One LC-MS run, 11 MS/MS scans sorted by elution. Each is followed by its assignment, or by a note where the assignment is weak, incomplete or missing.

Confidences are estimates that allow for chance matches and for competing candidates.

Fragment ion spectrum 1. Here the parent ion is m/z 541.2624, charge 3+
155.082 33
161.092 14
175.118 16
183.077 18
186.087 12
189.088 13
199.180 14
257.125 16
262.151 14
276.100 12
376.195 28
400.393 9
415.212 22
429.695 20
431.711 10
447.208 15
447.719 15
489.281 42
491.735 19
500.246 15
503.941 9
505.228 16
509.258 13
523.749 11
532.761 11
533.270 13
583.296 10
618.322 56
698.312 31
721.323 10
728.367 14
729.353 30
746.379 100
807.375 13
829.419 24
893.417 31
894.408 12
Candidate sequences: none found
Neutral mass: 1620.765 Da
Several fragments fit a peptide of similar m/z: STM[Oxidation]QELNSR (2+, m/z 541.25): y1 = 175.118 | b2 = 189.088 | y2 = 262.151 | y3 = 376.195 | y4 = 489.281 | y5 = 618.322 | y6 = 746.379 | y7 = 893.417

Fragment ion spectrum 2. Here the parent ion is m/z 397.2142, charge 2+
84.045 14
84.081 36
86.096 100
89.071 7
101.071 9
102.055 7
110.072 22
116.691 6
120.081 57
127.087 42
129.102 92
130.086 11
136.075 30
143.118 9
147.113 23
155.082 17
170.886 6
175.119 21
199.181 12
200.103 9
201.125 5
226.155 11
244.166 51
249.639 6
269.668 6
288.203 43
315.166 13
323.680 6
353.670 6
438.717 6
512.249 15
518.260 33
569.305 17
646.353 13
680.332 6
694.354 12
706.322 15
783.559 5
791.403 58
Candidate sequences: no peptide assigned
Neutral mass: 792.414 Da

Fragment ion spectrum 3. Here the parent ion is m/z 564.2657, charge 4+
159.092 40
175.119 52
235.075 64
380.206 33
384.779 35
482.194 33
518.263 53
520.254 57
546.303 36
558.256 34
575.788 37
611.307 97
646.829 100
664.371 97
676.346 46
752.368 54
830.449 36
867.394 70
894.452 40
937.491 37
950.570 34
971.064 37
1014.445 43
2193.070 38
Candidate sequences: none found
Neutral mass: 2253.034 Da

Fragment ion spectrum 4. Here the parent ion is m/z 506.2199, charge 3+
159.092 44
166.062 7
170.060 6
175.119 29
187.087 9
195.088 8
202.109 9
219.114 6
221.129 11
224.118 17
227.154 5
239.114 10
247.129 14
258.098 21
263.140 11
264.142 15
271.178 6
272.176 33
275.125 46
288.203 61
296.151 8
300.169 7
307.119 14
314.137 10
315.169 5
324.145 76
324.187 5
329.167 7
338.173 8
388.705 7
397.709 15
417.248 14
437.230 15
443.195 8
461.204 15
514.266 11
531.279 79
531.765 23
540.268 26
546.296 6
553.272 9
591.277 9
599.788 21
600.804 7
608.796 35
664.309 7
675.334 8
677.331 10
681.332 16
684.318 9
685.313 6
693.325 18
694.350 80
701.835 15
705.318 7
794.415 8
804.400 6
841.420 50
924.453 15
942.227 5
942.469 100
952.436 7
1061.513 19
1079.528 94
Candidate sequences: unidentified
Neutral mass: 1515.638 Da

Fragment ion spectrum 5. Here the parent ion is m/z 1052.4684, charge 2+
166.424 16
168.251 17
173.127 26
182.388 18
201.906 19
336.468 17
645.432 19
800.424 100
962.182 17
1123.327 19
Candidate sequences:
1. SIDGTADDEDEGVPTDQAIR	toss-up
Neutral mass: 2102.922 Da
Fragment annotation: a2 = 173.127 | y7 = 800.424

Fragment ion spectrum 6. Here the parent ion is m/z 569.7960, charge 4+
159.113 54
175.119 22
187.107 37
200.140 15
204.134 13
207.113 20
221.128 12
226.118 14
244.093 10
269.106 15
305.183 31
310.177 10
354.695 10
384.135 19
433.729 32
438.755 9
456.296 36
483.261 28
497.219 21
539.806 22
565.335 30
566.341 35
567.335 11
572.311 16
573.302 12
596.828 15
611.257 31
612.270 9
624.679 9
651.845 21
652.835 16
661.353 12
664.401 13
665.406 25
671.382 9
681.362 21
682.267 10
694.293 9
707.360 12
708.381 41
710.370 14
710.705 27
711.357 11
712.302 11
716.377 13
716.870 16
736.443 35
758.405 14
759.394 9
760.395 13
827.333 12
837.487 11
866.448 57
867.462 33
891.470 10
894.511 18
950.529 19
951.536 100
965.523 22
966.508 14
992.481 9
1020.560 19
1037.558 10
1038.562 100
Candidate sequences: unidentified
Neutral mass: 2275.155 Da
Several fragments fit a peptide of similar m/z: MHDLNTDQENLVGTHDAPIR (4+, m/z 569.77): y1 = 175.119 | b2 = 269.106 | b3 = 384.135 | y4 = 456.296 | b4 = 497.219 | b5 = 611.257 | y6 = 708.381 | b7 = 827.333 | y8 = 866.448 | y9 = 965.523

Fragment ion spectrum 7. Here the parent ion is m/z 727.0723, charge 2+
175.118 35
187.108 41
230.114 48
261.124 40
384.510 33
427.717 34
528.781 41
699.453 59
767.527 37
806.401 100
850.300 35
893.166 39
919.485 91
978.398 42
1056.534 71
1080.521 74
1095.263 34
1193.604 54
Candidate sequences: unidentified
Neutral mass: 1452.130 Da

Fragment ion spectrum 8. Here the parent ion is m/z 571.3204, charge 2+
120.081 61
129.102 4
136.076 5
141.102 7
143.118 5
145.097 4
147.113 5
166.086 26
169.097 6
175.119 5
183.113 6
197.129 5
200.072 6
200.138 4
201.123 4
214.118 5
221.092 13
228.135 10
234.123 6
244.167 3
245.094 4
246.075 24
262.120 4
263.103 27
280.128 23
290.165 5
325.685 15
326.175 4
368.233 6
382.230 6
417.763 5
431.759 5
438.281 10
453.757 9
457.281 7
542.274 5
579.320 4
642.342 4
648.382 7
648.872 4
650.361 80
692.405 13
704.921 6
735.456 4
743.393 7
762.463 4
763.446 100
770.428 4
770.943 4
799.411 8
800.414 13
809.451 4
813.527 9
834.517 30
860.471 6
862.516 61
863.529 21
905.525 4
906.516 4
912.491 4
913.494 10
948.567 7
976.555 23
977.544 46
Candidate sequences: no reliable match
Neutral mass: 1140.626 Da

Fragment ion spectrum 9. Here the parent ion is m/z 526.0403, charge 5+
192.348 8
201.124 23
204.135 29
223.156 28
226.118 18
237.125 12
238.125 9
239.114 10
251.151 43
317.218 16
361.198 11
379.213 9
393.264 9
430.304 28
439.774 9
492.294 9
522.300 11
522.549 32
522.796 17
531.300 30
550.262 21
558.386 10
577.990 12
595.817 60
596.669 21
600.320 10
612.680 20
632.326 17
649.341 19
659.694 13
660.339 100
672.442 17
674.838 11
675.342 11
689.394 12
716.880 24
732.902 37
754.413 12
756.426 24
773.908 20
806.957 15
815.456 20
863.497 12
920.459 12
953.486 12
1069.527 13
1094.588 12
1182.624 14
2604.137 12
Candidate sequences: unknown
Neutral mass: 2625.165 Da

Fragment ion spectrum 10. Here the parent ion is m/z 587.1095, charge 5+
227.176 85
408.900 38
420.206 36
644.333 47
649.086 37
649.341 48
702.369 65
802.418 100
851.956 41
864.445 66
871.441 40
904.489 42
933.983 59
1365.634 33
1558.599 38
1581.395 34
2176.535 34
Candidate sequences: unidentified
Neutral mass: 2930.511 Da

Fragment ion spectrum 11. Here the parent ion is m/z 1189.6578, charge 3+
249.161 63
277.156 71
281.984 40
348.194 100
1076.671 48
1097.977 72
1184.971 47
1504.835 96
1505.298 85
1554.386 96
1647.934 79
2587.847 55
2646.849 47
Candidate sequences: none found
Neutral mass: 3565.952 Da

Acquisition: The sample originates from Mus musculus. The digesting enzyme was trypsin. Mass spectrometer: Orbitrap Exploris 480. Fragmentation method: HCD.